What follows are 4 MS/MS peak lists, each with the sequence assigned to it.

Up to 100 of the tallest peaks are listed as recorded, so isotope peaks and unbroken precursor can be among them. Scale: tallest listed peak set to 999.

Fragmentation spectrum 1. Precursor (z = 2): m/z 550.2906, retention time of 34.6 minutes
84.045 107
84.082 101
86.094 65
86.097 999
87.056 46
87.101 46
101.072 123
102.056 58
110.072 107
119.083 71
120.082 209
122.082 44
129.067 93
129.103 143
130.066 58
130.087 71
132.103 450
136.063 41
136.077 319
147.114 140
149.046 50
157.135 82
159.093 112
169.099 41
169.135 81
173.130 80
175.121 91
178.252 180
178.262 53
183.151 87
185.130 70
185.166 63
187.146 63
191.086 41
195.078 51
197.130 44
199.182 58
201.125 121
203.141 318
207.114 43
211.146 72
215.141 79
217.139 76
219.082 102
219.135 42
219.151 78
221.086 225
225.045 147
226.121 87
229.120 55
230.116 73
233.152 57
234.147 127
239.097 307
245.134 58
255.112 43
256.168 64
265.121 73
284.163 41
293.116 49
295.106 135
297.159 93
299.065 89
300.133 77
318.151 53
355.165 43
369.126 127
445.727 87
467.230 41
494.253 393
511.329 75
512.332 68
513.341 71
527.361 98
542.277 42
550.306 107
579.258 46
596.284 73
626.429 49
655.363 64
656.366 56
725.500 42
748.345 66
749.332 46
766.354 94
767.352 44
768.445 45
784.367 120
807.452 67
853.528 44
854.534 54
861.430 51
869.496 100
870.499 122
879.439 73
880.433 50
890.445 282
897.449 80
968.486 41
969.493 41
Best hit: GAGNPQASTLAL
Estimated confidence: 99%
Could also be: none
Fragment assignments: 84.05 imm. Q-NH3, 86.10 imm. L/I, 87.06 imm. N, 87.10 imm. L/I isotope, 101.07 a2, 129.07 b2, 132.10 y1, 185.13 y2-H2O, 203.14 y2, 297.16 internal-PQA, 300.13 b4, 579.26 b7-NH3, 596.28 b7, 766.35 b9-H2O, 767.35 b9-H2O isotope, 784.37 b9, 879.44 b10-H2O, 897.45 b10, 968.49 b11, 969.49 b11 isotope

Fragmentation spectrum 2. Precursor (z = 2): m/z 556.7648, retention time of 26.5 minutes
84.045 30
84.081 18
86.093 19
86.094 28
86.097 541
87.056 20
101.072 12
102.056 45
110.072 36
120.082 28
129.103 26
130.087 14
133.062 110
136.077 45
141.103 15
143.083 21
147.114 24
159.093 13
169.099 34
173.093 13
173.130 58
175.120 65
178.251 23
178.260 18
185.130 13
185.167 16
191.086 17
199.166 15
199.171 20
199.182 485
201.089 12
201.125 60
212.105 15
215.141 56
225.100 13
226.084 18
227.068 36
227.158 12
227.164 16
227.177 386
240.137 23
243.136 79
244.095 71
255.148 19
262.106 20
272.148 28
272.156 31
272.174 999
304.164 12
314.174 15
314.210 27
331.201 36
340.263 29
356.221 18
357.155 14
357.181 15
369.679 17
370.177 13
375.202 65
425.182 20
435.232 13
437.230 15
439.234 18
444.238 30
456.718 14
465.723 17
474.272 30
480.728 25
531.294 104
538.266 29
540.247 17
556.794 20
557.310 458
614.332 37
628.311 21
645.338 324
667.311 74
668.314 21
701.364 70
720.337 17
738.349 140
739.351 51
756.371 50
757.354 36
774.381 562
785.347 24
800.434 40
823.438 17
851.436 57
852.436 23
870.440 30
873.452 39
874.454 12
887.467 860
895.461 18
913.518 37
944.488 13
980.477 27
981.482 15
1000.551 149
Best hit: HSEALEALEN
Estimated confidence: 85%
Could also be: anything else 15%
Fragment assignments: 84.05 imm. E-H2O, 86.10 imm. L/I, 87.06 imm. N, 102.06 imm. E, 110.07 imm. H, 133.06 y1, 225.10 b2, 244.10 y2-H2O, 262.11 y2, 357.18 y3-H2O, 369.68 b7++, 370.18 b7++ isotope, 425.18 b4, 538.27 b5, 667.31 b6, 668.31 b6 isotope, 720.34 b7-H2O, 738.35 b7, 739.35 b7 isotope, 823.44 a8, 851.44 b8, 852.44 b8 isotope, 980.48 b9, 981.48 b9 isotope

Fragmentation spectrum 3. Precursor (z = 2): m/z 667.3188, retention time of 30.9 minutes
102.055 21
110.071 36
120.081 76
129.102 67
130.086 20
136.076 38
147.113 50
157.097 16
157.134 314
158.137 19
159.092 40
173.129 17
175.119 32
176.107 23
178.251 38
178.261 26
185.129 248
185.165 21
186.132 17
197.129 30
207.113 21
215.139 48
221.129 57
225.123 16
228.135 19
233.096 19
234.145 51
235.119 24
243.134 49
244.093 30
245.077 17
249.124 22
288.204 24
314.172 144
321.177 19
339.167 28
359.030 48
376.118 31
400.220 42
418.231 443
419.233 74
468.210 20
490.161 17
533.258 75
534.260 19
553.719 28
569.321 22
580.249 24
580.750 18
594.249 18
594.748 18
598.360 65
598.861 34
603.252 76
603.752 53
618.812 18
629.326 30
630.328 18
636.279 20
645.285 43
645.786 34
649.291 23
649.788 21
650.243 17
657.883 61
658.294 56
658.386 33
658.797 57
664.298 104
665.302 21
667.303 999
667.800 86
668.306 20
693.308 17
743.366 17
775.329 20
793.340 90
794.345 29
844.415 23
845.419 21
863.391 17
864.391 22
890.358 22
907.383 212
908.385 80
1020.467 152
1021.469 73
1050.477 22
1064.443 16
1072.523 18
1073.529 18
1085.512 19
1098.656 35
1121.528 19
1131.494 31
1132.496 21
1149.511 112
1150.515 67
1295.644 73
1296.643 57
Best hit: ALELNEMDPSSK
Estimated confidence: 99%
Could also be: none
Fragment assignments: 102.06 imm. E, 129.10 y1-H2O, 130.09 y1-NH3, 147.11 y1, 157.13 a2, 158.14 a2 isotope, 185.13 b2, 186.13 b2 isotope, 215.14 internal-LE-CO, 225.12 internal-LE-H2O, 228.14 internal-LN, 234.15 y2, 243.13 internal-LE, 244.09 internal-NE, 314.17 b3, 321.18 y3, 376.12 internal-EMD, 400.22 y4-H2O, 418.23 y4, 419.23 y4 isotope, 490.16 internal-NEMD, 533.26 y5, 534.26 y5 isotope, 664.30 y6, 665.30 y6 isotope, 775.33 y7-H2O, 793.34 y7, 794.35 y7 isotope, 890.36 y8-NH3, 907.38 y8, 908.39 y8 isotope, 1020.47 y9, 1021.47 y9 isotope, 1131.49 y10-H2O, 1132.50 y10-H2O isotope, 1149.51 y10, 1150.52 y10 isotope

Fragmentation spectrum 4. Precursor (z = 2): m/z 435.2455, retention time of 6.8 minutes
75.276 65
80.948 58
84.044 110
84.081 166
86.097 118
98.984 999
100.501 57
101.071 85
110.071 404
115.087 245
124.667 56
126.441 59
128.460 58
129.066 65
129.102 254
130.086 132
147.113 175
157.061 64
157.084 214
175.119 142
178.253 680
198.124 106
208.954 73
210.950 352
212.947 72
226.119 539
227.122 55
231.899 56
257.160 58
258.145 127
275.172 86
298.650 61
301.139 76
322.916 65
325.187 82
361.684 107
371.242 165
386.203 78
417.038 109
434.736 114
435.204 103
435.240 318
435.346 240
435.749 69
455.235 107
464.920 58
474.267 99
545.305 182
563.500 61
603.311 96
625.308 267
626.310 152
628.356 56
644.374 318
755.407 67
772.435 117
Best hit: PQVAAQQK
Estimated confidence: 99%
Could also be: none
Fragment assignments: 84.04 imm. Q-NH3, 84.08 imm. K-NH3, 101.07 imm. Q, 129.10 y1-H2O, 130.09 y1-NH3, 147.11 y1, 198.12 a2, 226.12 b2, 227.12 b2 isotope, 257.16 y2-H2O, 258.15 y2-NH3, 275.17 y2, 325.19 b3, 386.20 y3-NH3, 474.27 y4, 545.31 y5, 644.37 y6, 755.41 y7-NH3, 772.44 y7

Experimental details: The sample was sourced from Homo sapiens. HA/SBP-tagged ACAD10 affinity-purified from HepG2 lysate with anti-HA or streptavidin beads; S-Trap digestion with trypsin/LysC; nano-LC reversed-phase C18 gradient; Orbitrap Fusion Lumos DDA with HCD, Orbitrap MS1/MS2; Proteome Discoverer Sequest search. Experimental condition: material: cell lysate affinity pull-down; extract: anti-HA pull-down. Proteins were subjected to digestion with trypsin. Acquisition: HCD on Orbitrap Fusion Lumos.